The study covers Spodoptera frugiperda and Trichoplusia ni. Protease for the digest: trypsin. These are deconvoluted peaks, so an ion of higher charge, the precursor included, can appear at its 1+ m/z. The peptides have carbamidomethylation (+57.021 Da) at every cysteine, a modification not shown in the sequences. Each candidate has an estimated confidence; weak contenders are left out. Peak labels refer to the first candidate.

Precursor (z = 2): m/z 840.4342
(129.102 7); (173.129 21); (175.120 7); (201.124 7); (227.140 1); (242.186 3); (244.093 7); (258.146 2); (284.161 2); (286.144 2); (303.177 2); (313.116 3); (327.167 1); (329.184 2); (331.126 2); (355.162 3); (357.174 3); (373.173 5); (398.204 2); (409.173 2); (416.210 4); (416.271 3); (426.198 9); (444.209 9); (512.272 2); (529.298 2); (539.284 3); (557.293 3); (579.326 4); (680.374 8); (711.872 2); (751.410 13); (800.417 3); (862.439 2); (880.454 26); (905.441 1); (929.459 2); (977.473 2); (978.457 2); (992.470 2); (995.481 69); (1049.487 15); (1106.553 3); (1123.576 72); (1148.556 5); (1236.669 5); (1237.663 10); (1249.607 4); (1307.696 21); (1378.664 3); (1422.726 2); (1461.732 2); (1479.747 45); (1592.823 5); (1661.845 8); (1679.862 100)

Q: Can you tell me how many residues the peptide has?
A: Number of residues: 15.

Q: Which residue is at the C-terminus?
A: Arginine [R].

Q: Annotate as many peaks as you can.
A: 175.120 is y1 | 303.177 is y2 | 579.326 is y4 | 680.374 is y5 | 751.410 is y6 | 880.454 is y7 | 995.481 is y8 | 1123.576 is y9 | 1236.669 is y10 | 1307.696 is y11 | 1422.726 is y12 | 711.872 is y12^2 | 1479.747 is y13 | 1592.823 is y14 | 201.124 is b2 | 258.146 is b3 | 373.173 is b4 | 444.209 is b5 | 557.293 is b6 | 800.417 is b8 | 929.459 is b9 | 862.439 is y7-H2O | 977.473 is y8-H2O | 978.457 is y8-NH3 | 1106.553 is y9-NH3 | 1461.732 is y13-H2O | 355.162 is b4-H2O | 426.198 is b5-H2O | 539.284 is b6-H2O | 173.129 is a2 | 529.298 is a6 | 1679.862 is precursor | 242.186 is int(LK) | 244.093 is int(GDA) | 357.174 is int(IGDA)

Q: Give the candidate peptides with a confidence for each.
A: SIGDALKDEATYLQR (99%)